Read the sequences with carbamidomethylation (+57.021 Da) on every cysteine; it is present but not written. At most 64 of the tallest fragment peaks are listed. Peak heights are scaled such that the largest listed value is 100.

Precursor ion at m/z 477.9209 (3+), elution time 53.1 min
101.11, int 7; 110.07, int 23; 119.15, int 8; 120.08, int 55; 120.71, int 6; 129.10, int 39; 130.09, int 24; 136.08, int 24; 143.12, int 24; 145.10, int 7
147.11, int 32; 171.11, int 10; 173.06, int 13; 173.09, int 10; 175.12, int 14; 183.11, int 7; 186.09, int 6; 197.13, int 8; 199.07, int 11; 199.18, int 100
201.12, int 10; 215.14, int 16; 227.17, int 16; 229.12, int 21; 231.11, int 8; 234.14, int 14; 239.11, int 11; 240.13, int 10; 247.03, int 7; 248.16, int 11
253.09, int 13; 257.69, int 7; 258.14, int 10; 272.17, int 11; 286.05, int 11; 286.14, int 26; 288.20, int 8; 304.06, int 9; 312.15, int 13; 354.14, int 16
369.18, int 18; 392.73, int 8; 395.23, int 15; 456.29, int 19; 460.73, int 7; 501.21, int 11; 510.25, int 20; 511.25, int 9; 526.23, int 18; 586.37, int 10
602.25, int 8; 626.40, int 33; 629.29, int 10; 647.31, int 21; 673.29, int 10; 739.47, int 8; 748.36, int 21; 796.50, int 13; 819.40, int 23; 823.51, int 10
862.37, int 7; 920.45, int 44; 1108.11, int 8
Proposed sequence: LLDGLTATHDFTK [near certain, 99%]
PTMs: none; Calculated mass: 1430.7405 Da; Matched intensity: 64%; Backbone bonds with an ion: 9 of 12; Neutral mass: 1430.741 Da; Residues whose order the peaks leave open: D3-L5
Peak assignments:
m/z 147.11: y1
m/z 248.16: y2
m/z 395.23: y3
m/z 510.25: y4
m/z 647.31: y5
m/z 748.36: y6
m/z 819.40: y7
m/z 920.45: y8
m/z 460.73: y8 2+
m/z 227.17: b2
m/z 129.10: y1-H2O
m/z 130.09: y1-NH3
m/z 199.18: a2
m/z 143.12: int GL-CO
m/z 145.10: int TA-CO
m/z 171.11: int GL
m/z 173.06: int DG
m/z 173.09: int TA
m/z 197.13: int LT-H2O
m/z 201.12: int LD-CO
m/z 215.14: int LT
m/z 229.12: int LD
m/z 239.11: int TH
m/z 253.09: int HD
m/z 286.14: int LDG
m/z 354.14: int THD
m/z 501.21: int THDF
m/z 101.11: imm. K
m/z 110.07: imm. H
m/z 120.08: imm. F

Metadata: Proteins were subjected to digestion with trypsin. Acquisition: HCD on Q Exactive.